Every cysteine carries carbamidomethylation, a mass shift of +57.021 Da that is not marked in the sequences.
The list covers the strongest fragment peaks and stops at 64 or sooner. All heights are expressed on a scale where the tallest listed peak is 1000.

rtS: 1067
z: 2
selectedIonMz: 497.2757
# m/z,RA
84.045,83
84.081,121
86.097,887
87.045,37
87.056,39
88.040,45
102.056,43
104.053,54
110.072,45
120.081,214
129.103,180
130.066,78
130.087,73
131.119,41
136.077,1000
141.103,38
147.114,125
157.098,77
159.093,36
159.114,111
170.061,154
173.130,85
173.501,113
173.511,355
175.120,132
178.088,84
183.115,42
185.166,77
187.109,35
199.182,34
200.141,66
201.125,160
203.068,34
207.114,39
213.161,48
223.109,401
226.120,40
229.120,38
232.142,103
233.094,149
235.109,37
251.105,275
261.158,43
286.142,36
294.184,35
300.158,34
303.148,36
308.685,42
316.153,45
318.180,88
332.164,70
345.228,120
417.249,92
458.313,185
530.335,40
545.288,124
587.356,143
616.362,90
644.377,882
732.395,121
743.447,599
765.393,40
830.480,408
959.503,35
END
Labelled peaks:
- imm. E-H2O, 84.045
- imm. L/I, 86.097
- imm. E, 102.056
- internal VG-CO, 129.103
- imm. Y, 136.077
- internal VG, 157.098
- internal SV-CO, 159.114
- y1, 175.120
- internal SV, 187.109
- a2, 223.109
- y2, 232.142
- b2-H2O, 233.094
- b2, 251.105
- internal VGE, 286.142
- y5^2, 294.184
- internal GEI, 300.158
- b3-H2O, 332.164
- y3, 345.228
- y4, 458.313
- y5, 587.356
- y6, 644.377
- y7, 743.447
- y8, 830.480
Top hit: YSVGEIIGR
Chance of being right: 99%
PTMs: none
Explained intensity: 66%
Bond coverage: 8 of 8
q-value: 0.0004
Protein match: ATP synthase subunit g, mitochondrial (ATP20, Q12233)
Position in protein: 98-106
Species: Saccharomyces cerevisiae
Observed mass: 992.537 Da

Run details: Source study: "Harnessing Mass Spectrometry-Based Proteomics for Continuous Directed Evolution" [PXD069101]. Sample organism: Saccharomyces cerevisiae. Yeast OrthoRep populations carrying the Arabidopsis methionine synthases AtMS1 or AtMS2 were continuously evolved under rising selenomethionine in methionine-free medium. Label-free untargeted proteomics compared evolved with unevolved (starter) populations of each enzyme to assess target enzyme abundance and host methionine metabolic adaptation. Conditions of this sample: method: nano C18 LC, Orbitrap Fusion DDA, label-free. Proteins were subjected to digestion with trypsin. Acquired with HCD fragmentation.